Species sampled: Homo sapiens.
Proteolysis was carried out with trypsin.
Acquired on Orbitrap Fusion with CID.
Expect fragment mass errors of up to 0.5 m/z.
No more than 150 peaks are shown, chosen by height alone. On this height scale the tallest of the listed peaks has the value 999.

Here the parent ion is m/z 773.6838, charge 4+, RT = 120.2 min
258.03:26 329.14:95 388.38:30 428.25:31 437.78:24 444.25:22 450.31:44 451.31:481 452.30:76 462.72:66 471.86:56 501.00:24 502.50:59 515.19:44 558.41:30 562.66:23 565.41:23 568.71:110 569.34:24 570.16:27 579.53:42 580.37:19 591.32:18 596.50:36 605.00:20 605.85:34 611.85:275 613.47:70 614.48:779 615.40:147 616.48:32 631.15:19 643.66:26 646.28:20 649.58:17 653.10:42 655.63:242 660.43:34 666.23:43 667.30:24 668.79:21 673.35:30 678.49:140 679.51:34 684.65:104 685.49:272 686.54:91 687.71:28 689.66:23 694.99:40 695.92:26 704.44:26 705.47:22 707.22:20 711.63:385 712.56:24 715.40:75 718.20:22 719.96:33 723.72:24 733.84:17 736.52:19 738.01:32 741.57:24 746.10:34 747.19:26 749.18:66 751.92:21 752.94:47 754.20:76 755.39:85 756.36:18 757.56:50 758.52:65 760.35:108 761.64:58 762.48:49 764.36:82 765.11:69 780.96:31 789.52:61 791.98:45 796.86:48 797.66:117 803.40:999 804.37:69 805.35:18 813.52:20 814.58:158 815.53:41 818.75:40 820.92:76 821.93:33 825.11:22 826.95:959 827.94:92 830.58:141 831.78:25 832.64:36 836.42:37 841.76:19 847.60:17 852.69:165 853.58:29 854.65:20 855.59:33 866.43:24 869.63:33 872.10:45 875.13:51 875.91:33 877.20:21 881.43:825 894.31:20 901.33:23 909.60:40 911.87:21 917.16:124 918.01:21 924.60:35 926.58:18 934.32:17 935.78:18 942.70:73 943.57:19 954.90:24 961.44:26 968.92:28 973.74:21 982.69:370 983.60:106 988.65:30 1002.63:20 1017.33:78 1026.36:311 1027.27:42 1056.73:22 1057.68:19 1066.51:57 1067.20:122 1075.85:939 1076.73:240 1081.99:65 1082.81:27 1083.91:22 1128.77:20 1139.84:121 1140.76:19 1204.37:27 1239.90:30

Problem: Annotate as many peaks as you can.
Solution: 451.31 (y1) | 452.30 (y1 M+1) | 614.48 (y2) | 615.40 (y2 M+1) | 685.49 (y3) | 686.54 (y3 M+1) | 814.58 (y4) | 815.53 (y4 M+1) | 830.58 (b5) | 831.78 (b5 M+1) | 852.69 (b10++) | 909.60 (b6-H2O) | 917.16 (b11++) | 924.60 (y5-H2O) | 982.69 (b12++) | 1026.36 (b13++) | 1056.73 (b7) | 1075.85 (b14++) | 1128.77 (y7) | 1139.84 (b15++)

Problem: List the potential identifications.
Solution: (+304.21)-VVIVDPETNK(+304.21)EMSVQEAYK(+304.21) - 0.99